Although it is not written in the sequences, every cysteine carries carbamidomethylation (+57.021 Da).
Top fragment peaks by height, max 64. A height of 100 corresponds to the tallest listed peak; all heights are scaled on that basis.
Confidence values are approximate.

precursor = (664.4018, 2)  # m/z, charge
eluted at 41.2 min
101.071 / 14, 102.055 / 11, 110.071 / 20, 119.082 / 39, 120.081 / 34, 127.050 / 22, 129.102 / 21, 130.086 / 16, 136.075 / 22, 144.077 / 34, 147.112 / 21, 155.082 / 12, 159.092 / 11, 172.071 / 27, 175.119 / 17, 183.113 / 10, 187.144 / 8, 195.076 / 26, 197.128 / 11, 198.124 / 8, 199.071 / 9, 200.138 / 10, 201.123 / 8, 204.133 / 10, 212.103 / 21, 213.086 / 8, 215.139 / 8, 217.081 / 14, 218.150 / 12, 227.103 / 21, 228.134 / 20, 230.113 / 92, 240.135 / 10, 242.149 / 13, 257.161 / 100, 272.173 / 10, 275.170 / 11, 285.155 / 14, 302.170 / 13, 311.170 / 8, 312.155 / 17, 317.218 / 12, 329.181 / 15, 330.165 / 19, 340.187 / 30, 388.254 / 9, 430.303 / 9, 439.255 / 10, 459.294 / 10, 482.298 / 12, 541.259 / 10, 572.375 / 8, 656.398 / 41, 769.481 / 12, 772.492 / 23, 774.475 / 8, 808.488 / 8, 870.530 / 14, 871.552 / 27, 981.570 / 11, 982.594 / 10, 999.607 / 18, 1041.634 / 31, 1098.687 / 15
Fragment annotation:
147.11: y1 +K
204.13: y2 +G
275.17: y3 +A
388.25: y4 +L
459.29: y5 +A
572.38: y6 +L
772.49: y8 +SL
871.55: y9 +V
999.61: y10 +Q
1098.69: y11 +V
230.11: b2 +TQ
329.18: b3 +V
129.10: y1-H2O
130.09: y1-NH3
257.16: y3-H2O
982.59: y10-NH3
212.10: b2-H2O
213.09: b2-NH3
311.17: b3-H2O
312.16: b3-NH3
242.15: int LAG
101.07: immonium Q
Top candidate: TQVQVSLLALAGK (0.99)
Bond coverage: 10 of 12; Protein: Calponin-2 (CNN2, Q99439); Order not fixed by the main ion series: T1-Q2, S6-L7

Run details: Sample species: Homo sapiens. Conditions of this sample: run type: fraction series; strain: MHCC97H; material: cells; health: hepatocellular carcinoma; method: Q Exactive, data-dependent LC-MS/MS. Precursor fragmentation: HCD.